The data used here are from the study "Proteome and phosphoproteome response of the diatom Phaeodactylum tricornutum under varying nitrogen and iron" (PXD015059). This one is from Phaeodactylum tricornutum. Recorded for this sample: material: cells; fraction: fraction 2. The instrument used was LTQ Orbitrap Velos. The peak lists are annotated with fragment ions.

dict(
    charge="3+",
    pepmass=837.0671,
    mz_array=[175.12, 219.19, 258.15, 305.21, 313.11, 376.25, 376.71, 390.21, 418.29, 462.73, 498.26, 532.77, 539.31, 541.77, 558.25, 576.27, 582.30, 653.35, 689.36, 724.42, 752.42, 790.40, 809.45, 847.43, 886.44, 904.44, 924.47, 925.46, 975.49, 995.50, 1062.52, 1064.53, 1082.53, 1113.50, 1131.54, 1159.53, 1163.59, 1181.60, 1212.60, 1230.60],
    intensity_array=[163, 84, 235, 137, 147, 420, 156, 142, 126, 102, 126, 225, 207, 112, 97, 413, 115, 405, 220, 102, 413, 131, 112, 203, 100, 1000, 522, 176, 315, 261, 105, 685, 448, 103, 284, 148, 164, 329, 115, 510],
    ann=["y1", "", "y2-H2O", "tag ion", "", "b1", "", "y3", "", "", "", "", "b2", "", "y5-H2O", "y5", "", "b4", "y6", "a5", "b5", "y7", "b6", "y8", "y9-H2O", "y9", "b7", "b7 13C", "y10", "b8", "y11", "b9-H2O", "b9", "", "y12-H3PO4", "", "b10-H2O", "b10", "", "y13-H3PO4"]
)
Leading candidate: [iTRAQ8plex]-AYGGVGDASVVS[Phospho]SAGGTLGENTR
Conf.: 0.70
Could also be: [iTRAQ8plex]-AYGGVGDASVVSS[Phospho]AGGTLGENTR 0.30